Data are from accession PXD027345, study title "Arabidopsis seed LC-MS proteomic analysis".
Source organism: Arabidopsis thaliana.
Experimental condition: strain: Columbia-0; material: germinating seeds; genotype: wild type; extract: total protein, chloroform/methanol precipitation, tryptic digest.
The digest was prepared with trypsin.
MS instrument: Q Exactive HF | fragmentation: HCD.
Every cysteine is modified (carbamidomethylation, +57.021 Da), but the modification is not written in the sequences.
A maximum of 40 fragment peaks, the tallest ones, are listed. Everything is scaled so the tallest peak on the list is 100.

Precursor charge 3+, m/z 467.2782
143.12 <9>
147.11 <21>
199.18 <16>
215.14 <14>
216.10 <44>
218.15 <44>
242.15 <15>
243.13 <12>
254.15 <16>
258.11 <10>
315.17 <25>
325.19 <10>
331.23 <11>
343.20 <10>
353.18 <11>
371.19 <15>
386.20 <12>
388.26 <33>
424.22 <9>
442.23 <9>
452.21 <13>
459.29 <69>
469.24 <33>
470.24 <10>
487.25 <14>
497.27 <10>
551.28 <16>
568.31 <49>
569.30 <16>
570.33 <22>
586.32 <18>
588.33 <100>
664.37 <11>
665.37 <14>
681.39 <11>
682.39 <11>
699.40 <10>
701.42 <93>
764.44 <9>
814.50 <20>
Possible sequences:
  TNVATVLLEAGLAK - 99%
Calculated mass: 1398.8082 Da | Error: +3.2 ppm | Matched intensity: 78% | Bond coverage: 12 of 13 | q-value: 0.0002 | Measured neutral mass: 1398.813 Da
Matched peaks: y1 = 147.11, y2 = 218.15, y3 = 331.23, y4 = 388.26, y5 = 459.29, y6 = 588.33, y7 = 701.42, y8 = 814.50, b2 = 216.10, b3 = 315.17, b4 = 386.20, b5 = 487.25, b6 = 586.32, b7 = 699.40, y6-H2O = 570.33, b5-H2O = 469.24, b6-H2O = 568.31, b7-H2O = 681.39, int. LE-CO = 215.14, int. AGL = 242.15, int. LE = 243.13, int. EAG = 258.11, int. LEAG = 371.19